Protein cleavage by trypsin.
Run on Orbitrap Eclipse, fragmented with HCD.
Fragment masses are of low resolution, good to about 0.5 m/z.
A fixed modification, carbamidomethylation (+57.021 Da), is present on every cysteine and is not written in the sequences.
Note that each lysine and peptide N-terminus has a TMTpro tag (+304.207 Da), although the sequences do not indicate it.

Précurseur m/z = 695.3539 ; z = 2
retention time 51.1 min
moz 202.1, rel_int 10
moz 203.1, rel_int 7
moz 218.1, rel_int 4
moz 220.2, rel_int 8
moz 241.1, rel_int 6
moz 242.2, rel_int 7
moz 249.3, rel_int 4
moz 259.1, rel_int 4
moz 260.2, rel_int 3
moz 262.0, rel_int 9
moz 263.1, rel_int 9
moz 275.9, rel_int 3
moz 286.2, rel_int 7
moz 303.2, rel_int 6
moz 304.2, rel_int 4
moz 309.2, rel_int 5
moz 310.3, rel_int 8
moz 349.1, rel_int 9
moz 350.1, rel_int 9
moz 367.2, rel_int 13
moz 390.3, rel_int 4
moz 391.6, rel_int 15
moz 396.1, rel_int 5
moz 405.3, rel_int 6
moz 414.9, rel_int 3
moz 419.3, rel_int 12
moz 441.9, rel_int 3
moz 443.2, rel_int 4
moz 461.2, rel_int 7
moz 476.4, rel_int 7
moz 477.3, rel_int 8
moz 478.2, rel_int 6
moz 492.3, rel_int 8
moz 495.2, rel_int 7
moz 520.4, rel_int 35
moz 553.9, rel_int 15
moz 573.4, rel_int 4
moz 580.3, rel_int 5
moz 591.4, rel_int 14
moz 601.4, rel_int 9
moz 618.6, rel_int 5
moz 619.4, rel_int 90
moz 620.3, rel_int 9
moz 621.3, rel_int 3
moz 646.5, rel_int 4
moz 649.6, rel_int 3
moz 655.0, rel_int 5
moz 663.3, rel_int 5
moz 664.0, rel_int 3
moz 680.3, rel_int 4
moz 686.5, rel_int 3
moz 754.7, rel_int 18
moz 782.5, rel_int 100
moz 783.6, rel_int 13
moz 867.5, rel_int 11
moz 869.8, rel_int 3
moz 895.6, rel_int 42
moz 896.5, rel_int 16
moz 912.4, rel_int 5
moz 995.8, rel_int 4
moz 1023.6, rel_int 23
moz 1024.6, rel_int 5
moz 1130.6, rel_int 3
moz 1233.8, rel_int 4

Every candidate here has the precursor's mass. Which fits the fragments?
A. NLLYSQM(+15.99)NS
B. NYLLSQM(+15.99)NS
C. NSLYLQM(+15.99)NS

C, sequence NSLYLQM(+15.99)NS.

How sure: 99%
Assignments: y(2) (220.2), y(3) (367.2), y(4) (495.2), b(1) (419.3), b(3) (619.4), b(4) (782.5), b(5) (895.6), b(6) (1023.6), y(2)-H2O (202.1), y(4)-H2O (477.3), b(3)-H2O (601.4), a(3) (591.4), a(5) (867.5), precursor-H2O++ (686.5), b(3) M+1 (620.3), b(4) M+1 (783.6), b(5) M+1 (896.5), b(6) M+1 (1024.6)